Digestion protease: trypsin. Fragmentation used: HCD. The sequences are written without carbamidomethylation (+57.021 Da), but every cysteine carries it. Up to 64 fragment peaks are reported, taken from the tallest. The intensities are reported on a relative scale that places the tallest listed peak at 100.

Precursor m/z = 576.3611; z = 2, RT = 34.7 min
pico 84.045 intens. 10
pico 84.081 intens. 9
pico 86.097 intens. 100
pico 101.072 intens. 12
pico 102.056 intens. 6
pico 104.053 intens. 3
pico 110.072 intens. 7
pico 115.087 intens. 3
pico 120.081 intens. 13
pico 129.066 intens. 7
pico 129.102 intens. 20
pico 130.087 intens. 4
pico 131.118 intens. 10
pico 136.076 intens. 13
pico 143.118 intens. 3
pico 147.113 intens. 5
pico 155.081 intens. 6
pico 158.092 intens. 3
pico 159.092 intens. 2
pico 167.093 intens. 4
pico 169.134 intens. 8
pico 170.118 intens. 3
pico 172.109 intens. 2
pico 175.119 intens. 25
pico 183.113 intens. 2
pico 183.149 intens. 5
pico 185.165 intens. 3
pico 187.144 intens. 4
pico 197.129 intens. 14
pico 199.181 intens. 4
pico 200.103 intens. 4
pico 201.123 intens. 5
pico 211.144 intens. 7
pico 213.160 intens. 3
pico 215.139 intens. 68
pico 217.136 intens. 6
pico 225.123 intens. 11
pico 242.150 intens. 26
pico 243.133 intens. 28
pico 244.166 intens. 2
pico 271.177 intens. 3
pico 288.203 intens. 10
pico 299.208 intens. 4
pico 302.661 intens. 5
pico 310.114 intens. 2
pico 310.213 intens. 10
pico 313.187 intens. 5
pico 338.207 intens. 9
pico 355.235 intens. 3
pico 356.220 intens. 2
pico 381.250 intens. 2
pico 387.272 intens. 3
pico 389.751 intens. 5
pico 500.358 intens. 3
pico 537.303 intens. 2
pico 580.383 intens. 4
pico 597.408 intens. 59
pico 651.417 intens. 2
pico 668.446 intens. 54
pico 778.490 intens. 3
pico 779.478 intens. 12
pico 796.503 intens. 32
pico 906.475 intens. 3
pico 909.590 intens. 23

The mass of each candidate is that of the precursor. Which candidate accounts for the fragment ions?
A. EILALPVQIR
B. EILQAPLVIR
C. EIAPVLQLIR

B, sequence EILQAPLVIR. Matched b and y ions: 6 for A, 11 for B and 4 for C.

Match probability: 99%
Peak annotations: 84.05 is immonium E-H2O; 86.10 is immonium L/I; 101.07 is immonium Q; 102.06 is a1; 158.09 is y1-NH3; 172.11 is int(QA-CO); 175.12 is y1; 183.15 is int(PL-CO); 185.17 is int(LV-CO); 200.10 is int(QA); 211.14 is int(PL); 213.16 is int(LV); 215.14 is a2; 225.12 is b2-H2O; 242.15 is int(LQ); 243.13 is b2; 271.18 is y2-NH3; 288.20 is y2; 299.21 is y5^2+; 310.21 is int(PLV); 313.19 is int(LQA); 338.21 is b3-H2O; 355.24 is int(ILQ); 356.22 is b3; 381.25 is int(APLV); 387.27 is y3; 500.36 is y4; 537.30 is b5-H2O; 580.38 is y5-NH3; 597.41 is y5; 651.42 is y6-NH3; 668.45 is y6; 779.48 is y7-NH3; 796.50 is y7; 909.59 is y8